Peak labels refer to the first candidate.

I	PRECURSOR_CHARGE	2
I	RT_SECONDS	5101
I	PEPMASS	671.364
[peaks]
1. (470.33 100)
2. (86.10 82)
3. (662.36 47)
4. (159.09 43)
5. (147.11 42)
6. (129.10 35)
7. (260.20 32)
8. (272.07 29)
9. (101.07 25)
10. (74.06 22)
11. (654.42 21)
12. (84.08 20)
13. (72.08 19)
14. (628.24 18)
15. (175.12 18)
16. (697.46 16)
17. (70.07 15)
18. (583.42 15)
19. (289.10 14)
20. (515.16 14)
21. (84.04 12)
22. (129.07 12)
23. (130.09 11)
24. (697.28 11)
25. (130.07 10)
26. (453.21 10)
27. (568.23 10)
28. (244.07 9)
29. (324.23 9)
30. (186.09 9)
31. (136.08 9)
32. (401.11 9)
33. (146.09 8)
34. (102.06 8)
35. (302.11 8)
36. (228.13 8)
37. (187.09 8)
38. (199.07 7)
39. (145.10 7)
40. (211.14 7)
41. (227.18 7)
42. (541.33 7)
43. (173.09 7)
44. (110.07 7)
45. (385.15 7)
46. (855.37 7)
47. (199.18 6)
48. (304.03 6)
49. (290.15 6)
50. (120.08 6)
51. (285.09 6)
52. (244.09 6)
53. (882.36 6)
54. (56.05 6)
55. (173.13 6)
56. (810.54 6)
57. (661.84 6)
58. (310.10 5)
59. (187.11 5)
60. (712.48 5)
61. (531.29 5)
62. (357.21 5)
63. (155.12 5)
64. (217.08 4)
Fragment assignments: y4 470.33, immonium L/I 86.10, parent-H2O++ 662.36, y1 147.11, y1-H2O 129.10, y2 260.20, b2-NH3 272.07, a1 101.07, immonium K-NH3 84.08, b5-NH3 628.24, y6 697.46, immonium P 70.07, y5 583.42, b2 289.10, b4-NH3 515.16, immonium E-H2O 84.04, y1-NH3 130.09, int. IPI 324.23, b3-NH3 401.11, immonium E 102.06, int. NL 228.13, int. IP 211.14, int. IL 227.18, b7-NH3 855.37, int. IL-CO 199.18, int. EN 244.09, y7 810.54
Ranked matches:
1. QC[Carbamidomethyl]ENLNIPILK | high
Elemental formula: C58H100N16O18S | Calculated mass: 1340.7122 Da | Share of listed intensity explained: 63% | Backbone bonds with an ion: 7 of 10 | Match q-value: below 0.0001 | Protein match: NAD(P)H-hydrate epimerase (CNAG_00920, J9VRG5) | Residues the ladder does not order: Q1-C2, E3-N4, P8-I9
Probable second peptide in the scan: KVELALWDTAGQEDYDR (3+), giving y1 175.12, y2 290.15, b3 357.21, y3 453.21, b5 541.33, y4 568.23, b6 654.42, y5 697.28, y7 882.36

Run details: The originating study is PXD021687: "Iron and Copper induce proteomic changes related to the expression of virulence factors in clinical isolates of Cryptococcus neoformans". Sample organism: Cryptococcus neoformans VNI. Recorded for this sample: strain: clinical isolate 2807 (VNI); material: cytoplasmic protein extract of yeast cells; medium: minimal medium. The digesting enzyme was trypsin. Analysis was carried out on Q Exactive HF.